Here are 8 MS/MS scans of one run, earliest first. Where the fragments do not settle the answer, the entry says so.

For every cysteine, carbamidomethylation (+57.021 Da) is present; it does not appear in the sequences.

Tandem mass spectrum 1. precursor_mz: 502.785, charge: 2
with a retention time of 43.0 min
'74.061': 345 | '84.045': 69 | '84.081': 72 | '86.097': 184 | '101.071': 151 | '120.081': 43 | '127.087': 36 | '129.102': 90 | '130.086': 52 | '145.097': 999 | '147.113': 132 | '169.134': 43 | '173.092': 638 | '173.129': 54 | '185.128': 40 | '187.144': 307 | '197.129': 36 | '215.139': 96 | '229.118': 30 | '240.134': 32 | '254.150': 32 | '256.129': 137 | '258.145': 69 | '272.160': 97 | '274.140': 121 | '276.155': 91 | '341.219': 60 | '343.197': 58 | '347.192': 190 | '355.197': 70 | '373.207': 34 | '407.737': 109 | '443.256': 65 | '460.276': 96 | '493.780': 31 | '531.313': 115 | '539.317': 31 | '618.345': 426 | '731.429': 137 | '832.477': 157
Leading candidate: TATLSALAEK (99%)
PTMs: none | Neutral mass: 1003.555 Da | Order taken from the database: T1-A2
Fragment annotation:
145.097: a2+
173.092: b2+
618.345: y6+
74.061: a1+
187.144: internal TL-CO
347.192: y3+
86.097: Imm-L/I
832.477: y8+
256.129: b3-H2O+
731.429: y7+
147.113: y1+
274.140: b3+
531.313: y5+
407.737: y8-H2O++
272.160: internal LSA
215.139: internal TL
460.276: y4+
276.155: y2+
129.102: y1-H2O+
84.081: Imm-K-NH3
258.145: y2-H2O+
84.045: Imm-E-H2O
343.197: internal SALA
130.086: y1-NH3+
185.128: internal AL
197.129: internal TL-H2O
373.207: internal ATLS
254.150: internal LSA-H2O
493.780: parent-H2O++

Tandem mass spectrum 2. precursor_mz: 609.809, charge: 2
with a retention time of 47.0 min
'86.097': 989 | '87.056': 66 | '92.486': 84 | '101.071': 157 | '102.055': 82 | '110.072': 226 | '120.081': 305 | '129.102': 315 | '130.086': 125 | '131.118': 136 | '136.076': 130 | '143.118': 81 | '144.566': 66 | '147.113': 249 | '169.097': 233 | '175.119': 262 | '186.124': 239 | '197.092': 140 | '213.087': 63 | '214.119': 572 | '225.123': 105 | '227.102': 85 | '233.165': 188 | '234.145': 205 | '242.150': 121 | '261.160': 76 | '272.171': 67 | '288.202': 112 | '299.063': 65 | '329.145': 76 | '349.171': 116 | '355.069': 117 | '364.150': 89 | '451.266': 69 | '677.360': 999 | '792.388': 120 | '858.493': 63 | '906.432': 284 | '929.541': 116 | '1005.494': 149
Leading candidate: VNVNDPEYIR (99%)
PTMs: none | Neutral mass: 1217.603 Da | Order taken from the database: V1-N2, P6-E7
Fragment annotation:
677.360: y5+
86.097: Imm-L/I
214.119: b2+
906.432: y7+
175.119: y1+
186.124: a2+
1005.494: y8+
197.092: b2-NH3+
136.076: Imm-Y
792.388: y6+
288.202: y2+
227.102: internal PE
102.055: Imm-E
329.145: internal VND
451.266: y3+
87.056: Imm-N
213.087: internal DP

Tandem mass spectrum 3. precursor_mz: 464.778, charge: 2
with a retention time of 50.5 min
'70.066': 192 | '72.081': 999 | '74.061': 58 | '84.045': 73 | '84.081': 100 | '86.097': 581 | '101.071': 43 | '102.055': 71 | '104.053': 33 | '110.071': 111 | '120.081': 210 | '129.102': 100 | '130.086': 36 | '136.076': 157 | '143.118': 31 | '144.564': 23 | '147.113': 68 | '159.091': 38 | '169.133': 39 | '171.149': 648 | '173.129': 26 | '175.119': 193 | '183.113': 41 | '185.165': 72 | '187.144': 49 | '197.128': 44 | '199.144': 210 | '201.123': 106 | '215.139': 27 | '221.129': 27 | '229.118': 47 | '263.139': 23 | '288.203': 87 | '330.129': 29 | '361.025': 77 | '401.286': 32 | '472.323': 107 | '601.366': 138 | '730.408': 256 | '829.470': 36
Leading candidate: VVEEALLR (99%)
PTMs: none | Neutral mass: 927.541 Da | Order taken from the database: none
Fragment annotation:
72.081: Imm-V
171.149: a2+
86.097: Imm-L/I
730.408: y6+
199.144: b2+
175.119: y1+
601.366: y5+
472.323: y4+
201.123: internal VE-CO
288.203: y2+
84.045: Imm-E-H2O
102.055: Imm-E
229.118: internal VE
829.470: y7+
401.286: y3+
330.129: internal EEA

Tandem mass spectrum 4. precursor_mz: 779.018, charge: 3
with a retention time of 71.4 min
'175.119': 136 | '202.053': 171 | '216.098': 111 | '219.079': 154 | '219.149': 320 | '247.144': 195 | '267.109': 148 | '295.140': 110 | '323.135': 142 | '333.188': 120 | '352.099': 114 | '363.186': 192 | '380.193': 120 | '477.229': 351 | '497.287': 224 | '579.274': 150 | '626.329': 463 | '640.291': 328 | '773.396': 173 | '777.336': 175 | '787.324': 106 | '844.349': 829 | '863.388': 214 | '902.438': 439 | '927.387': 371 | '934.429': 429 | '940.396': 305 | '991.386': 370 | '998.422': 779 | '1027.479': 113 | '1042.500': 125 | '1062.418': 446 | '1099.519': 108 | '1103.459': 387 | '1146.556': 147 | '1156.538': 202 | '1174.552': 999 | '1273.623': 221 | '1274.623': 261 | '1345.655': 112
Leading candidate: FVIHEFEGTGGVAM[+15.9949]GM[+15.9949]YNTDK (99%)
PTMs: oxidation on M14 and oxidation on M16 | Neutral mass: 2334.032 Da | Order taken from the database: F1-V2, I3-H4, G8-G11, T19-K21
Fragment annotation:
1174.552: b11+
844.349: y7+
998.422: y9-CH4SO+
626.329: b5+
1062.418: y9+
902.438: b7+
927.387: y8-CH4SO+
991.386: y8+
477.229: y4+
640.291: y5+
219.149: a2+
1274.623: b12+ isotope
497.287: b4+
1273.623: b12+
1156.538: b11-H2O+
247.144: b2+
363.186: y3+
773.396: b6+
219.079: internal AM[+15.9949]
267.109: internal HE
1146.556: a11+
1042.500: b9-H2O+
380.193: internal IHE
352.099: internal M[+15.9949]GM[+15.9949]
216.098: internal NT
1099.519: b10-H2O+
787.324: y6+

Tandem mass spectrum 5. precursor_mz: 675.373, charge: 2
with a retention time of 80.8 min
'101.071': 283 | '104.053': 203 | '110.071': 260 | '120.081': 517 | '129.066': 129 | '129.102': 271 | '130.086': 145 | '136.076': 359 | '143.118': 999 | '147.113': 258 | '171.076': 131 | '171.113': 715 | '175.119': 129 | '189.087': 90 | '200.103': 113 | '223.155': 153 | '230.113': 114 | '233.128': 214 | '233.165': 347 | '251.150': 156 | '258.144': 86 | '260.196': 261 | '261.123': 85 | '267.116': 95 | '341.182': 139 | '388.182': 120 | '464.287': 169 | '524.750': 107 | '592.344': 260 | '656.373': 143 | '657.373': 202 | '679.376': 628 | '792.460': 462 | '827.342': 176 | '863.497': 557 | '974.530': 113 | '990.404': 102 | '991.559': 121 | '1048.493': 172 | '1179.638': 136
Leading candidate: AVSTQALSGAGFLK (99%)
PTMs: none | Neutral mass: 1348.731 Da | Order taken from the database: A1-V2, G9-A10, G11-F12
Fragment annotation:
143.118: a2+
171.113: b2+
679.376: y7+
863.497: y9+
120.081: Imm-F
792.460: y8+
101.071: Imm-Q
129.102: y1-H2O+
260.196: y2+
592.344: y6+
147.113: y1+
464.287: y4+
130.086: y1-NH3+
341.182: b4-H2O+
1179.638: y12+
171.076: internal ST-H2O
129.066: internal GA
991.559: y10+
388.182: internal STQA
230.113: internal TQ
974.530: y10-NH3+
200.103: internal QA
189.087: internal ST
258.144: b3+

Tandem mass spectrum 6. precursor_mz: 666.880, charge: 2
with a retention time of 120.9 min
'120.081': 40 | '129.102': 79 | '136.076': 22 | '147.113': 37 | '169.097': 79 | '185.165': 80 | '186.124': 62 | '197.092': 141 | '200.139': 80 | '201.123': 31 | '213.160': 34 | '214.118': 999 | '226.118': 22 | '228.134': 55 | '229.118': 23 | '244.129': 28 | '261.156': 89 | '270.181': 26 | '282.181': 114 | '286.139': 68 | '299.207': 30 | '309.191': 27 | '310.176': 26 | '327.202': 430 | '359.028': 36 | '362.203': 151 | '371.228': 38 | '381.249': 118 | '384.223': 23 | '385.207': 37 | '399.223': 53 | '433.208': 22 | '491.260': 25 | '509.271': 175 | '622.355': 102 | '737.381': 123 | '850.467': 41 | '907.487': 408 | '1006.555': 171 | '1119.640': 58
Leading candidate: VNLVGIDIFTNK (99%)
PTMs: none | Neutral mass: 1331.745 Da | Order taken from the database: V1-N2
Fragment annotation:
214.118: b2+
327.202: b3+
907.487: y8+
509.271: y4+
1006.555: y9+
362.203: y3+
197.092: b2-NH3+
737.381: y6+
622.355: y5+
261.156: y2+
185.165: internal LV-CO
200.139: internal NL-CO
129.102: y1-H2O+
286.139: internal GID
186.124: a2+
1119.640: y10+
228.134: internal NL
399.223: internal GIDI
850.467: y7+
120.081: Imm-F
147.113: y1+
385.207: internal VGID
213.160: internal LV
201.123: internal ID-CO
299.207: a3+
244.129: y2-NH3+
309.191: b3-H2O+
270.181: internal LVG
310.176: b3-NH3+
491.260: y4-H2O+
229.118: internal ID
384.223: internal NLVG

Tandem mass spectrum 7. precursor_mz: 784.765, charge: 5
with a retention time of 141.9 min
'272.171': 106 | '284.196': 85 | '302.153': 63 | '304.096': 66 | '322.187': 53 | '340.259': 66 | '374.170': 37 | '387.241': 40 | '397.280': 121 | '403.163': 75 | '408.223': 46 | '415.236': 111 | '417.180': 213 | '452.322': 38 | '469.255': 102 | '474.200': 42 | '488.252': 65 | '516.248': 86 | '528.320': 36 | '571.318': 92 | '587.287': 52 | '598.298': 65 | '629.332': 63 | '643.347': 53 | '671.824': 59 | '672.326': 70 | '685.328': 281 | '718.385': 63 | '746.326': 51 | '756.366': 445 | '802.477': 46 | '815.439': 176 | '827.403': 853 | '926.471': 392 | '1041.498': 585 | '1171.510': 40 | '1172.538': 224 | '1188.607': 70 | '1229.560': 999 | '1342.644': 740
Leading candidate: AHYM[+15.9949]VQPLAFHTPDCNCQGFIDLPEFPFGLEPR (60%)
Neutral mass: 3918.789 Da
Fragment annotation:
815.439: y7+
272.171: y2+
571.318: y5+
1188.607: y10+
718.385: y6+
746.326: b6+
408.223: y7++

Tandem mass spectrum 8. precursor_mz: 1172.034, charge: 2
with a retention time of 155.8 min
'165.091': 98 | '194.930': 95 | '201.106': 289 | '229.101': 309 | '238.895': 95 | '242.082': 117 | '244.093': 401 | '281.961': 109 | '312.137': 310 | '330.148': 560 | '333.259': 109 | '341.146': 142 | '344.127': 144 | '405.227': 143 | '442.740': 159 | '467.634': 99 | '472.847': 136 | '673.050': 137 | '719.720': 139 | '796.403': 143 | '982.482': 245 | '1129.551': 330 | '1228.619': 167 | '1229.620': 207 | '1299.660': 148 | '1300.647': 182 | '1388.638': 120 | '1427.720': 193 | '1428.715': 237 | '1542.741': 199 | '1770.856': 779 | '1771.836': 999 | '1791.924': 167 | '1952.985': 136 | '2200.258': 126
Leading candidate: DQPMTPMDQAVFWVEYVMR (99%)
PTMs: none | Neutral mass: 2342.053 Da | Order taken from the database: D1-Q2, M4-M7, V14-Y16, V17-R19
Fragment annotation:
330.148: internal PMT
244.093: b2+
1129.551: y8+
312.137: internal PMT-H2O
982.482: y7+
1428.715: y11+ isotope
1229.620: y9+ isotope
1542.741: y12+
1427.720: y11+
1228.619: y9+
1299.660: y10+
344.127: internal PMD
796.403: y6+
405.227: y3+
341.146: b3+

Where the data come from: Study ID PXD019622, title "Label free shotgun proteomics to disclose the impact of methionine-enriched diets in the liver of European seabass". Organism(s): Dicentrarchus labrax. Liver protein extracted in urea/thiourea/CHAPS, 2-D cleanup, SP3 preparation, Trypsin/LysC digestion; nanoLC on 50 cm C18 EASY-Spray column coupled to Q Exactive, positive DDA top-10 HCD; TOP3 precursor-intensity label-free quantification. The sample: material: liver; time: 85 days of feeding. Digest: trypsin. Tandem mass spectra were obtained on Q Exactive.